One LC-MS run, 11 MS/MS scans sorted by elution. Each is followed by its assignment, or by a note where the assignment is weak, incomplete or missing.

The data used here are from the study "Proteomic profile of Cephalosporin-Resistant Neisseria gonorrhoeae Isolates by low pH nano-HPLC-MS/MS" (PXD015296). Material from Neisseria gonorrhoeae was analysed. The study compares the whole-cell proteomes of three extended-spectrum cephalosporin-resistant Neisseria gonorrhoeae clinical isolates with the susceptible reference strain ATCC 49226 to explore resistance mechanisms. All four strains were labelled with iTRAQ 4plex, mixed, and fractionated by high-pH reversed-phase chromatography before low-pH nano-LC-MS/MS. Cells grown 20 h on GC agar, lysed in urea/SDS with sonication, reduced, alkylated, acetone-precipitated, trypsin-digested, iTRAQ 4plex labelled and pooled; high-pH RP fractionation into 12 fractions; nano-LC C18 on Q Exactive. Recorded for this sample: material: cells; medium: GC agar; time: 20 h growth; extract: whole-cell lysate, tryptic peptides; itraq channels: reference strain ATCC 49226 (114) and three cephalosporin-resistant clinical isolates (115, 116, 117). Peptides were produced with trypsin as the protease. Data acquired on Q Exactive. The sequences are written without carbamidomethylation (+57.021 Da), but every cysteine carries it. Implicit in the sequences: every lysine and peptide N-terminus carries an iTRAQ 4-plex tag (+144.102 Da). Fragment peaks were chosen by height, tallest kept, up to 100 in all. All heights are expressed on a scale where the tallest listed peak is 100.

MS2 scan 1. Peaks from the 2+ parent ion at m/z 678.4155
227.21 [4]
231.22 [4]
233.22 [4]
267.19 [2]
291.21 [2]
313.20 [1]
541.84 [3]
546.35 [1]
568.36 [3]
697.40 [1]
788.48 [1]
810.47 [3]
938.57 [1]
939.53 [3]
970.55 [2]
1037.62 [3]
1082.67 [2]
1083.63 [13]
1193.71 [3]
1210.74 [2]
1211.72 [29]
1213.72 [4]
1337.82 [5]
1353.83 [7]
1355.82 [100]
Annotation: nothing assigned
Suggested sequence: none found

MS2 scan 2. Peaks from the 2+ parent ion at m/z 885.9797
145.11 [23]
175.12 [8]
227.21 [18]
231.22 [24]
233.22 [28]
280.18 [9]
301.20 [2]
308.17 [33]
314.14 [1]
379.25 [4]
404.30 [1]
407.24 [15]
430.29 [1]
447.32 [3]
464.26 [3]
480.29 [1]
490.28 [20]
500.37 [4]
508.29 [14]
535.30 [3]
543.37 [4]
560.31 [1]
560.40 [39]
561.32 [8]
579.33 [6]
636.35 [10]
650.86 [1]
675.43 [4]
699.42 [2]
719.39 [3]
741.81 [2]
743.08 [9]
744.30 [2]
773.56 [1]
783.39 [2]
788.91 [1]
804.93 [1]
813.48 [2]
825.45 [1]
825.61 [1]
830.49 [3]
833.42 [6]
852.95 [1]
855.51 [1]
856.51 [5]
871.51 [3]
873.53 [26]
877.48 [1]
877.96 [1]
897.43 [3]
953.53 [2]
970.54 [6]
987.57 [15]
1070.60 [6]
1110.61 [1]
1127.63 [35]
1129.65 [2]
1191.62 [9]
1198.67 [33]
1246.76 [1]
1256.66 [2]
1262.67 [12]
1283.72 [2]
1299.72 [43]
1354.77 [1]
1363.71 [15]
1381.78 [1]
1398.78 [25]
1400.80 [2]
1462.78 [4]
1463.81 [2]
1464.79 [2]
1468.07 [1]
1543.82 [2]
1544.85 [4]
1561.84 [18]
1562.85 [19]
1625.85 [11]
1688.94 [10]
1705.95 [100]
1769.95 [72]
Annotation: 175.12 -> y1 +R | 447.32 -> y2 +K | 560.40 -> y3 +L | 675.43 -> y4 +D | 873.53 -> y6 +PT | 987.57 -> y7 +N | 1191.62 -> y9 +GM[+15.9949] | 1262.67 -> y10 +A | 1363.71 -> y11 +T | 1462.78 -> y12 +V | 308.17 -> b1 +Y | 407.24 -> b2 +V | 508.29 -> b3 +T | 579.33 -> b4 +A | 636.35 -> b5 +G | 783.39 -> b6 +M[+15.9949] | 897.43 -> b7 +N | 430.29 -> y2-NH3 | 543.37 -> y3-NH3 | 856.51 -> y6-NH3 | 970.54 -> y7-NH3 | 1070.60 -> y8-CH4SO | 1127.63 -> y9-CH4SO | 1198.67 -> y10-CH4SO | 1299.72 -> y11-CH4SO | 1398.78 -> y12-CH4SO | 490.28 -> b3-H2O | 561.32 -> b4-H2O | 719.39 -> b6-CH4SO | 833.42 -> b7-CH4SO | 280.18 -> a1 | 379.25 -> a2 | 480.29 -> a3 | 1769.95 -> parent | 314.14 -> int PTD | 699.42 -> int PTDLK | 145.11 -> whole tag
Suggested sequence: YVTAGM[+15.9949]NPTDLKR via the M+1 peak
Conf.: 99%
Calculated monoisotopic mass: 1768.9385 Da; Explained intensity: 64%; Backbone bonds with an ion: 11 of 12

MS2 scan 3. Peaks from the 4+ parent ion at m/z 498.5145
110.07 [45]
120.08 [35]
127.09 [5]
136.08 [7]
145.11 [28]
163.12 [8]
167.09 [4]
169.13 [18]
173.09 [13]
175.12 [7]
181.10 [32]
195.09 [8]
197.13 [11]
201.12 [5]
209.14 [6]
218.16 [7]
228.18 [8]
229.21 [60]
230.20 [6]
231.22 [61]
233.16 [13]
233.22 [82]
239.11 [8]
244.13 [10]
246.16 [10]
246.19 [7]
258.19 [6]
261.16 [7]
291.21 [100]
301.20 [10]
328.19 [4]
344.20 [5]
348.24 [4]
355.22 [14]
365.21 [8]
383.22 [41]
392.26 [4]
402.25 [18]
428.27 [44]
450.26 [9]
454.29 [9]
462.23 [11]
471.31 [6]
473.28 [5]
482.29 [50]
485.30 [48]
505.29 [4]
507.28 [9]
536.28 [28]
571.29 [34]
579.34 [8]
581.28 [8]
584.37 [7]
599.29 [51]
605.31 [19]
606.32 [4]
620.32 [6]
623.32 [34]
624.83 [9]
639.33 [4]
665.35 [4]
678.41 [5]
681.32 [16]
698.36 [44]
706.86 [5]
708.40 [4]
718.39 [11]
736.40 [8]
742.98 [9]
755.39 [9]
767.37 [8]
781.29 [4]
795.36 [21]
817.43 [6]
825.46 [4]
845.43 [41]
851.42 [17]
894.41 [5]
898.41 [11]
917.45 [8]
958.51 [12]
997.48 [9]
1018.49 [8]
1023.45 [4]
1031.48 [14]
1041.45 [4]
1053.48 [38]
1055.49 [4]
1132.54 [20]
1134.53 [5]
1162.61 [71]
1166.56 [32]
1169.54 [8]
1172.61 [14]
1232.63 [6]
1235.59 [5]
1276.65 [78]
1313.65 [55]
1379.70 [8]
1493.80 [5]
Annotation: 291.21 -> y1 +K | 428.27 -> y2 +H | 485.30 -> y3 +G | 584.37 -> y4 +V | 1053.48 -> y8 | 1313.65 -> y10 +FI | 706.86 -> y11++ +V | 755.39 -> y12++ +P | 246.16 -> b1 +T | 383.22 -> b2 +H | 482.29 -> b3 +V | 579.34 -> b4 +P | 678.41 -> b5 +V | 1162.61 -> b9 | 1276.65 -> b10 +N | 365.21 -> b2-H2O | 218.16 -> a1 | 355.22 -> a2 | 454.29 -> a3 | 167.09 -> int GH-CO | 169.13 -> int VP-CO | 195.09 -> int GH | 197.13 -> int VP | 201.12 -> int IS | 233.16 -> int FI-CO | 261.16 -> int FI | 344.20 -> int PVF | 681.32 -> int PVFISD[+21.9819] | 110.07 -> imm(H) | 120.08 -> imm(F) | 145.11 -> whole tag
Suggested sequence: THVPVFISDNMVGHK with a sodium ion in place of a proton (+21.982 Da) (unlocalised)
Conf.: 90%

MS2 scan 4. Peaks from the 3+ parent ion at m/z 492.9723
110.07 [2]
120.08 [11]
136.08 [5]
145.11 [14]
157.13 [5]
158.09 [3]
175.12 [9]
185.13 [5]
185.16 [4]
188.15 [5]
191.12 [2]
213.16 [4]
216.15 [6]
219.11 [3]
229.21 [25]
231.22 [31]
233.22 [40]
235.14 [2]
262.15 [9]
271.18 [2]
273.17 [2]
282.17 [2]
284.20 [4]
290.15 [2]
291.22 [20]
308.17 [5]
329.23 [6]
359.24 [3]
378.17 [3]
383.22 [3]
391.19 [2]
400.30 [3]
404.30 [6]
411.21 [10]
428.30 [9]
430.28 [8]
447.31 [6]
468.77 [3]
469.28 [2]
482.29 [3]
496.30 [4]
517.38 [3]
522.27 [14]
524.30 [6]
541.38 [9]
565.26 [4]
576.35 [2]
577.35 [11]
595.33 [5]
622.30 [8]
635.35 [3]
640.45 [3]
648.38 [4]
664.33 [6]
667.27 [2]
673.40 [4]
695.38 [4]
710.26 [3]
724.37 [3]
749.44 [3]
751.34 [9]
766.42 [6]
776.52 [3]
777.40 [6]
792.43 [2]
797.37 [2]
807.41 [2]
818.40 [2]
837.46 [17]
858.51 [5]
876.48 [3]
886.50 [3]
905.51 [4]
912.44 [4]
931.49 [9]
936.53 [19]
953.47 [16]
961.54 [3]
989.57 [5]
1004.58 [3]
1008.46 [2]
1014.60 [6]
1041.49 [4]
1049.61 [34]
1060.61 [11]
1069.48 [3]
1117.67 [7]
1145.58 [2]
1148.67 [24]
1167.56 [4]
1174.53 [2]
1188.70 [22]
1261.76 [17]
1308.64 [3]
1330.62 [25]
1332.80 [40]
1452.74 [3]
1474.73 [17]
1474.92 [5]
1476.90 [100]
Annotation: 291.22 -> y1 +K | 447.31 -> y3 +GV | 695.38 -> y5 +PE[+21.9819] | 766.42 -> y6 +A | 837.46 -> y7 +A | 936.53 -> y8 +V | 468.77 -> y8++ | 1049.61 -> y9 +L | 1148.67 -> y10 +V | 1261.76 -> y11 +L | 216.15 -> b1 +A | 329.23 -> b2 +L | 428.30 -> b3 +V | 541.38 -> b4 +L | 640.45 -> b5 +V | 430.28 -> y3-NH3 | 188.15 -> a1 | 400.30 -> a3 | 1476.90 -> parent | 284.20 -> int LVA | 145.11 -> whole tag
Suggested sequence: ALVLVAAPEGVK + a sodium ion in place of a proton (+21.982 Da) (site open)
Conf.: 90%

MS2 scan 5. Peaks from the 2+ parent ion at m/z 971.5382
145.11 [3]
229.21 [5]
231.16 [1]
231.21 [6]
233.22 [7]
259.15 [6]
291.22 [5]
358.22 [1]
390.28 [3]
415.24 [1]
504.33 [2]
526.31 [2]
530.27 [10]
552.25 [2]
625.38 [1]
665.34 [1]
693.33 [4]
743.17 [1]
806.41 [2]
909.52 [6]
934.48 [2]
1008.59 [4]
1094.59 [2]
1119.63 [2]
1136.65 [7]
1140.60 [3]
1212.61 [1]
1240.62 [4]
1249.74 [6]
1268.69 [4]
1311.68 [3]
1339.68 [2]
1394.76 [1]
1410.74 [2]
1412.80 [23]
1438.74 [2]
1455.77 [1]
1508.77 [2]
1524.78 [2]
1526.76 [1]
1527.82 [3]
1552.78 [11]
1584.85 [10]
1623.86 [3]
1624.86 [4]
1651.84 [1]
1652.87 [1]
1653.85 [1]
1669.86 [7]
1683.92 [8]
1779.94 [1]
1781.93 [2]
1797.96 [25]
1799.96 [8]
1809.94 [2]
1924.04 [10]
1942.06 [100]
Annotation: nothing assigned
Suggested sequence: unidentified

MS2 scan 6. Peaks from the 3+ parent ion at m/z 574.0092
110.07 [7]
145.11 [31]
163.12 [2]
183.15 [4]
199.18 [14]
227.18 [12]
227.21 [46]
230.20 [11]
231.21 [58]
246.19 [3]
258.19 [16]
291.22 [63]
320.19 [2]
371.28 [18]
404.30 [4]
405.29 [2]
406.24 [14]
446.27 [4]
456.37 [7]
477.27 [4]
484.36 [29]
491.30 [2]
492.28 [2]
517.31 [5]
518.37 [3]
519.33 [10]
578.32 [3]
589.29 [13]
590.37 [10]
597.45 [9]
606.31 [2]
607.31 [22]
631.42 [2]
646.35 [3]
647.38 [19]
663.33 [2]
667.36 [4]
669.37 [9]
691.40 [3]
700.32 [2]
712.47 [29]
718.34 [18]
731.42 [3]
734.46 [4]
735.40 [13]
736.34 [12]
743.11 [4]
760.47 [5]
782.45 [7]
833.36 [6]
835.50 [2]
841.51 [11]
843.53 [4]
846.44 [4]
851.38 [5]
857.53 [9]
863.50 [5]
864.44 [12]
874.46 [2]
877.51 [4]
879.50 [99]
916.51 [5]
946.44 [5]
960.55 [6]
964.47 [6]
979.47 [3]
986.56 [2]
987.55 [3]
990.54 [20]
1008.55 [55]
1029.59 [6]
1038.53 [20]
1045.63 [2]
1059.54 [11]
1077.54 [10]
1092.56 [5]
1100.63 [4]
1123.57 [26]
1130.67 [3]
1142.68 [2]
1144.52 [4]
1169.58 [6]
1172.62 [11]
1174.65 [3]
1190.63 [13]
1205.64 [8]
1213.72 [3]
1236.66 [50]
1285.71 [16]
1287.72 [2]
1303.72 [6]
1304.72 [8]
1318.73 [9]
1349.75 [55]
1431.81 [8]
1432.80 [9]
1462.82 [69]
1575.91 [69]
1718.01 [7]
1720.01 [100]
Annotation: 291.22 -> y1 +K | 406.24 -> y2 +D | 519.33 -> y3 +L | 590.37 -> y4 +A | 647.38 -> y5 +G | 760.47 -> y6 +L | 857.53 -> y7 +P | 1008.55 -> y8 +E[+21.9819] | 1123.57 -> y9 +D | 1236.66 -> y10 +L | 1349.75 -> y11 +L | 1462.82 -> y12 +L | 258.19 -> b1 +I | 371.28 -> b2 +L | 484.36 -> b3 +L | 597.45 -> b4 +L | 712.47 -> b5 +D | 863.50 -> b6 +E[+21.9819] | 960.55 -> b7 +P | 1130.67 -> b9 +LG | 990.54 -> y8-H2O | 230.20 -> a1 | 456.37 -> a3 | 835.50 -> a6 | 1720.01 -> parent | 145.11 -> whole tag
Suggested sequence: ILLLDEPLGALDK and a sodium ion in place of a proton (+21.982 Da), position not fixed by the fragments
Conf.: 90%

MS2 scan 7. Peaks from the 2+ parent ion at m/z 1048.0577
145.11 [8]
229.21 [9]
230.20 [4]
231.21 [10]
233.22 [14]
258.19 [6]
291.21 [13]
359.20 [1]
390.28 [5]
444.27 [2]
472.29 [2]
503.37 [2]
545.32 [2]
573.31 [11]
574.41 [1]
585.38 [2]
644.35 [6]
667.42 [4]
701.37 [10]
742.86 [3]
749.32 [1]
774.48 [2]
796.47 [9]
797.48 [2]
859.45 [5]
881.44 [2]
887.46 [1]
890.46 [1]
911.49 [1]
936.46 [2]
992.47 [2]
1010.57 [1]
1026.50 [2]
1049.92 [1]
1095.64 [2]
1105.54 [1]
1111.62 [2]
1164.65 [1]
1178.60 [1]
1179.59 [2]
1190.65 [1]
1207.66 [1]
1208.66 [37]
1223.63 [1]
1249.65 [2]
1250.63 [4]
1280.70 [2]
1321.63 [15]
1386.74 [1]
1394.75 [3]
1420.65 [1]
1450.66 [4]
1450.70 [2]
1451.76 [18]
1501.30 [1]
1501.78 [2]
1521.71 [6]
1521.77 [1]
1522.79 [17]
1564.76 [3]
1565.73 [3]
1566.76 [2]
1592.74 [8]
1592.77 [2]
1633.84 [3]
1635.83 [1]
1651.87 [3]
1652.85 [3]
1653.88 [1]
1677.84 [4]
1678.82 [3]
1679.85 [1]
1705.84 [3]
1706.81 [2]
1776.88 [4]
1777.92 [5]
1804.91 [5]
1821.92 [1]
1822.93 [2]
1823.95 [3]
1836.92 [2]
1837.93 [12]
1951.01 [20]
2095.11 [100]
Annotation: 291.21 -> y1 +K | 390.28 -> y2 +V | 503.37 -> y3 +L | 574.41 -> y4 +A | 774.48 -> y6 +EA | 911.49 -> y7 +D[+21.9819] | 1010.57 -> y8 +V | 1111.62 -> y9 +T | 1208.66 -> y10 +P | 1394.75 -> y11 +W | 1451.76 -> y12 +G | 1522.79 -> y13 +A | 1651.87 -> y14 +E | 1837.93 -> y15 +W | 258.19 -> b1 +L | 444.27 -> b2 +W | 573.31 -> b3 +E | 644.35 -> b4 +A | 701.37 -> b5 +G | 887.46 -> b6 +W | 1321.63 -> b10 | 1450.66 -> b11 +E | 1521.71 -> b12 +A | 1592.74 -> b13 +A | 1705.84 -> b14 +L | 1804.91 -> b15 +V | 1190.65 -> y10-H2O | 1633.84 -> y14-H2O | 230.20 -> a1 | 545.32 -> a3 | 1564.76 -> a13 | 1677.84 -> a14 | 2095.11 -> parent | 145.11 -> whole tag
Suggested sequence: LWEAGWPTVDEAALVK, carrying a sodium ion in place of a proton (+21.982 Da) at an undetermined site
Conf.: 90%

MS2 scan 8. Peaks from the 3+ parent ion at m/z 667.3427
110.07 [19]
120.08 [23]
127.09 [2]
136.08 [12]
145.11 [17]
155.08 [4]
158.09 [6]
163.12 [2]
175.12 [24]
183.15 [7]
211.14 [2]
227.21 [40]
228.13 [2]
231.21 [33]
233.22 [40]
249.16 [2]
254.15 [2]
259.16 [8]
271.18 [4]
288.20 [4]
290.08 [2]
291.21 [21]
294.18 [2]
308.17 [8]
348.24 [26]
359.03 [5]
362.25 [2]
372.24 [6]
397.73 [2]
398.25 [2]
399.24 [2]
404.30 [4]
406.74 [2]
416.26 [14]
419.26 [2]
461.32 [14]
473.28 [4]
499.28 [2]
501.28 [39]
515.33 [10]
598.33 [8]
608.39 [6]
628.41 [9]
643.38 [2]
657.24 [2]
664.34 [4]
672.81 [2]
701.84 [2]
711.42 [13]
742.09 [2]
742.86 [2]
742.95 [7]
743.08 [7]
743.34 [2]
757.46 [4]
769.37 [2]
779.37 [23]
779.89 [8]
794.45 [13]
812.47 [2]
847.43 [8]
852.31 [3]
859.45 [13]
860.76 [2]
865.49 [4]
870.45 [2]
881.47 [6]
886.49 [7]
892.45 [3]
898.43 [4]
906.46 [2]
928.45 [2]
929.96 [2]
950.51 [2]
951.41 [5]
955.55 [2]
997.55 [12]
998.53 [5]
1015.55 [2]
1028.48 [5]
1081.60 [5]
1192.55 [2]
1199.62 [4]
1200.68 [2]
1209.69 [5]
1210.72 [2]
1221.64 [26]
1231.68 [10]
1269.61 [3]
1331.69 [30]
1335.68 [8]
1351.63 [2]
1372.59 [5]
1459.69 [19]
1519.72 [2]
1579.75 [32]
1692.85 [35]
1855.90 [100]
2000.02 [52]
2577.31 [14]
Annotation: 175.12 -> y1 +R | 288.20 -> y2 +L | 416.26 -> y4 +GA | 515.33 -> y5 +V | 628.41 -> y6 +I | 757.46 -> y7 +E | 886.49 -> y8 +E | 1221.64 -> y11 +LAE[+21.9819] | 1579.75 -> y15 | 1692.85 -> y16 +L | 308.17 -> b1 +Y | 664.34 -> b5 | 779.37 -> b6 +D | 892.45 -> b7 +L | 1372.59 -> b11 | 158.09 -> y1-NH3 | 271.18 -> y2-NH3 | 398.25 -> y4-H2O | 399.24 -> y4-NH3 | 228.13 -> int LGG | 136.08 -> imm(Y) | 145.11 -> whole tag
Suggested sequence: YLGGEDLAEEEIVGALR, carrying a sodium ion in place of a proton (+21.982 Da) at an undetermined site
Conf.: 90%

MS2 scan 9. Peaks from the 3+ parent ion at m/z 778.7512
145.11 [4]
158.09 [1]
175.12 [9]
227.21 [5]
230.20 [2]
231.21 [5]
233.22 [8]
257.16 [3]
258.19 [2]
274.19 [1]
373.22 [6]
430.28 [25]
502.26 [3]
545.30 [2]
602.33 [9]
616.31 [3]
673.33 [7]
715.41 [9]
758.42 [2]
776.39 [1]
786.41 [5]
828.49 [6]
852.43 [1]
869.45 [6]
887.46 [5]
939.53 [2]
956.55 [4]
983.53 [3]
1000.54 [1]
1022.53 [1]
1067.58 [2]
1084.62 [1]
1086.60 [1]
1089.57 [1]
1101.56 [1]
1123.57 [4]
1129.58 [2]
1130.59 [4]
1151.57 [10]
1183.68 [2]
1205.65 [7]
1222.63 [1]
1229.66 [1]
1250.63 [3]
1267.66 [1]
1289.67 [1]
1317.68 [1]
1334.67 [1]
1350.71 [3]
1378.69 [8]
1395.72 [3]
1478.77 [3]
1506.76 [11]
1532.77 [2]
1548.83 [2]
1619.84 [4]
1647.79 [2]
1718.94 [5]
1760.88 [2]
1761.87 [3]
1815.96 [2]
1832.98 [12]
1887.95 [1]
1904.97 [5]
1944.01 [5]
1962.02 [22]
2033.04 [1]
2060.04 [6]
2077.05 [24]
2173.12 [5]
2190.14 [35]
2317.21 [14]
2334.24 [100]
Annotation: 175.12 -> y1 +R | 274.19 -> y2 +V | 430.28 -> y4 +GV | 545.30 -> y5 +D | 602.33 -> y6 +G | 715.41 -> y7 +L | 828.49 -> y8 +L | 956.55 -> y9 +Q | 1084.62 -> y10 +Q | 1183.68 -> y11 +V | 1548.83 -> y14 +TLE[+21.9819] | 1718.94 -> y16 +GL | 1832.98 -> y17 +N | 2077.05 -> y19 +DE | 258.19 -> b1 +L | 373.22 -> b2 +D | 502.26 -> b3 +E | 616.31 -> b4 +N | 673.33 -> b5 +G | 786.41 -> b6 +L | 887.46 -> b7 +T | 1000.54 -> b8 +L | 1151.57 -> b9 +E[+21.9819] | 1250.63 -> b10 +V | 1378.69 -> b11 +Q | 1506.76 -> b12 +Q | 1619.84 -> b13 +L | 1904.97 -> b16 +LGD | 158.09 -> y1-NH3 | 257.16 -> y2-NH3 | 939.53 -> y9-NH3 | 1067.58 -> y10-NH3 | 1317.68 -> y12-NH3 | 1815.96 -> y17-NH3 | 2060.04 -> y19-NH3 | 869.45 -> b7-H2O | 1887.95 -> b16-NH3 | 230.20 -> a1 | 758.42 -> a6 | 1123.57 -> a9 | 2334.24 -> parent | 145.11 -> whole tag
Suggested sequence: LDENGLTLEVQQLLGDGVVR + a sodium ion in place of a proton (+21.982 Da) (site open)
Conf.: 90%

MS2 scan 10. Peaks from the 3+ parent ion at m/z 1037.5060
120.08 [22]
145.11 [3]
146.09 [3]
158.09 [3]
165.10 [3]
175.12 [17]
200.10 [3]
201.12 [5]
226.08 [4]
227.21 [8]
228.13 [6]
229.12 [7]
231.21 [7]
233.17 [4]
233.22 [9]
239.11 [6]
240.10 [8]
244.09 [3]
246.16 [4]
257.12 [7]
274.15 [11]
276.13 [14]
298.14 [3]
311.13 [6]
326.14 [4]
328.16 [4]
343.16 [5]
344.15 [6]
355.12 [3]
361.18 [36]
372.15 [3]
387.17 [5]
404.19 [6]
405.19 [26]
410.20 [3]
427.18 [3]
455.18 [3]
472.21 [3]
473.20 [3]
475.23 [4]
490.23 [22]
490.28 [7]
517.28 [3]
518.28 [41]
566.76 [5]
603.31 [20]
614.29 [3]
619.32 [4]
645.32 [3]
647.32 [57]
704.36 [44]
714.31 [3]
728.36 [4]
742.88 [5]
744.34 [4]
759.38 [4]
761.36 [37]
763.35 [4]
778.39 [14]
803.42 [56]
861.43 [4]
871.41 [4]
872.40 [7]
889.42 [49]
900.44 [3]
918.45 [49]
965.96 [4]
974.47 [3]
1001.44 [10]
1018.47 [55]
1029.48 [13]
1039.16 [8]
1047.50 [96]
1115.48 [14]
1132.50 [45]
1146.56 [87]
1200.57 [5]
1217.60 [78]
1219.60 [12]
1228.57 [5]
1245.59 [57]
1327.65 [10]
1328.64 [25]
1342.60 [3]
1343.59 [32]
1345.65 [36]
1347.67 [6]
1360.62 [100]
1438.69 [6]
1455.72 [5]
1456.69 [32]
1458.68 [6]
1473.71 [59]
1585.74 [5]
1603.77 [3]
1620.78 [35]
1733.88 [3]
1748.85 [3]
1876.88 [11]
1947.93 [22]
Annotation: 175.12 -> y1 +R | 361.18 -> y3 +GE | 490.23 -> y4 +E | 603.31 -> y5 +L | 704.36 -> y6 +T | 803.42 -> y7 +V | 918.45 -> y8 +D | 1047.50 -> y9 +E | 1146.56 -> y10 +V | 1217.60 -> y11 +A | 1345.65 -> y12 +Q | 1473.71 -> y13 +Q | 1620.78 -> y14 +F | 1733.88 -> y15 +L | 274.15 -> b1 +E | 158.09 -> y1-NH3 | 472.21 -> y4-H2O | 473.20 -> y4-NH3 | 900.44 -> y8-H2O | 1029.48 -> y9-H2O | 1200.57 -> y11-NH3 | 1327.65 -> y12-H2O | 1328.64 -> y12-NH3 | 1455.72 -> y13-H2O | 1456.69 -> y13-NH3 | 728.36 -> y13-H2O++ | 1603.77 -> y14-NH3 | 246.16 -> a1 | 200.10 -> int QA | 201.12 -> int VT | 226.08 -> int EN-H2O | 228.13 -> int NL | 229.12 -> int LD | 244.09 -> int EN | 257.12 -> int QQ | 276.13 -> int FQ | 328.16 -> int QQA | 343.16 -> int NLD | 344.15 -> int VED | 372.15 -> int ENQ | 404.19 -> int FQQ | 475.23 -> int FQQA | 120.08 -> imm(F) | 145.11 -> whole tag
Suggested sequence: EM[+15.9949]LENQENLDLFQQAVEDVTLEGER via the M+1 peak
Conf.: 75%
Other contenders: EM[+15.9949]LENQEN[+0.9840]LDLFQQAVEDVTLEGER (5%); EM[+15.9949]LEN[+0.9840]QENLDLFQQAVEDVTLEGER (5%)

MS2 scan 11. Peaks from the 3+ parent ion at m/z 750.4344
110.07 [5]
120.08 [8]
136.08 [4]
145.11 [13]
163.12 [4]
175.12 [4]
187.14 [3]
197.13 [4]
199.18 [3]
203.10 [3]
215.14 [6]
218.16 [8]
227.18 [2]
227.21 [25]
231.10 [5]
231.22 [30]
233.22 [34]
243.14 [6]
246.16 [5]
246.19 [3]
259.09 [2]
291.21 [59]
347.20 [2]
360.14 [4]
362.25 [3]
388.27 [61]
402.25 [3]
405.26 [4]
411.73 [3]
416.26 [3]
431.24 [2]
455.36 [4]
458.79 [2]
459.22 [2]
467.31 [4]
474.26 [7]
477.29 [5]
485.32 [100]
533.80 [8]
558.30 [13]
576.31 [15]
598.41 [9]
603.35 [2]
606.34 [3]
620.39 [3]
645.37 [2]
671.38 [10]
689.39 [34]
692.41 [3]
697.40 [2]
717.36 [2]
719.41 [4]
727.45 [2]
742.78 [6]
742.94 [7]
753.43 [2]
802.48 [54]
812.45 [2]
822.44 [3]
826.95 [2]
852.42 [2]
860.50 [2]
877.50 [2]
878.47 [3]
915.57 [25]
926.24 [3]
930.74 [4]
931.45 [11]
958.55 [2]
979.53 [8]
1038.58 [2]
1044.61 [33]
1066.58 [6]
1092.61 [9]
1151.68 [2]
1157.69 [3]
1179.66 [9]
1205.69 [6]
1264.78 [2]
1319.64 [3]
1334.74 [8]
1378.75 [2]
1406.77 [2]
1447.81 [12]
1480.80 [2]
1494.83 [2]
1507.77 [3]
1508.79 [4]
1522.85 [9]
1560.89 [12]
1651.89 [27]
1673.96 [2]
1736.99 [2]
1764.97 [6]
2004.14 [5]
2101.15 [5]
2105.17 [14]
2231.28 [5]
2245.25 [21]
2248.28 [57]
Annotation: 291.21 -> y1 +K | 388.27 -> y2 +P | 485.32 -> y3 +P | 598.41 -> y4 +L | 727.45 -> y5 +E | 878.47 -> y6 +E[+21.9819] | 979.53 -> y7 +T | 1092.61 -> y8 +L | 1205.69 -> y9 +L | 603.35 -> y9++ | 1334.74 -> y10 +E | 1447.81 -> y11 +I | 1560.89 -> y12 +L | 1673.96 -> y13 +L | 2004.14 -> y16 +TQT | 246.16 -> b1 +T | 347.20 -> b2 +T | 576.31 -> b4 +QT | 689.39 -> b5 +L | 802.48 -> b6 +L | 915.57 -> b7 +I | 1044.61 -> b8 +E | 1157.69 -> b9 +L | 1522.85 -> b12 +LTE[+21.9819] | 1651.89 -> b13 +E | 1764.97 -> b14 +L | 467.31 -> y3-H2O | 558.30 -> b4-H2O | 671.38 -> b5-H2O | 218.16 -> a1 | 1736.99 -> a14 | 187.14 -> int TL-CO | 197.13 -> int TL-H2O | 199.18 -> int LL-CO | 215.14 -> int TL | 227.18 -> int LL | 243.14 -> int IE | 145.11 -> whole tag
Suggested sequence: TTQTLLIELLTEELPPK with a sodium ion in place of a proton (+21.982 Da) (unlocalised)
Conf.: 90%